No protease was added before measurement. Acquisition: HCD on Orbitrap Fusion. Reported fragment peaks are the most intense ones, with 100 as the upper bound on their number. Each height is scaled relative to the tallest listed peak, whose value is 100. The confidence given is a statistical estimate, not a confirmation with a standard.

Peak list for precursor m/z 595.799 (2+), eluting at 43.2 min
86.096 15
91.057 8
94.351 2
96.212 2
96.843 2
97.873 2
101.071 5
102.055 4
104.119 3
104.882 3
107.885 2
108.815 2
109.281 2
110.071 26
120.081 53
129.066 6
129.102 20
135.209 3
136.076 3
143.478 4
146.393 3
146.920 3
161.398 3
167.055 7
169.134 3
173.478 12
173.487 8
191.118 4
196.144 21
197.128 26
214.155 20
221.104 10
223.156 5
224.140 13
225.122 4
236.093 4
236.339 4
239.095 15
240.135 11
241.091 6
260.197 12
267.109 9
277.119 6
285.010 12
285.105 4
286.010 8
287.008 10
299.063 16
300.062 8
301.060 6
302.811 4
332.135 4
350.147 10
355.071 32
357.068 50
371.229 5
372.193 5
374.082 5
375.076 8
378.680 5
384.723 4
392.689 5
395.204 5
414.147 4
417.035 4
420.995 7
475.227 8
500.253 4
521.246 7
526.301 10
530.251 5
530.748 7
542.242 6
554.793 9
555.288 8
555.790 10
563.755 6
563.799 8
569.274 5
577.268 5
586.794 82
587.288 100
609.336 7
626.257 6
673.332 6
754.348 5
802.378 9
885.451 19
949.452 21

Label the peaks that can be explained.
260.197 (y2 +KL); 526.301 (y4 +HE); 673.332 (y5 +M(ox)); 802.378 (y6 +E); 949.452 (y7 +F); 475.227 (y7²⁺); 530.251 (b8²⁺); 371.229 (y3-H2O); 609.336 (y5-CH4SO); 392.689 (y6-H2O²⁺); 885.451 (y7-CH4SO); 224.140 (b2-H2O); 225.122 (b2-NH3); 372.193 (b3-NH3); 500.253 (b4-H2O); 521.246 (b8-H2O²⁺); 101.071 (a1); 214.155 (a2); 563.799 (prec-CH4SO²⁺); 586.794 (prec-H2O²⁺); 587.288 (prec-NH3²⁺); 267.109 (int(HE)); 277.119 (int(FE)); 285.105 (int(M(ox)H)); 395.204 (int(HEK)); 414.147 (int(EM(ox)H)); 542.242 (int(M(ox)HEK)); 86.096 (imm(L/I)); 102.055 (imm(E)); 110.071 (imm(H)); 120.081 (imm(F)); 530.748 (b8²⁺ iso1)

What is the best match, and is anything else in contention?
  QLFEM(ox)HEKL - 99%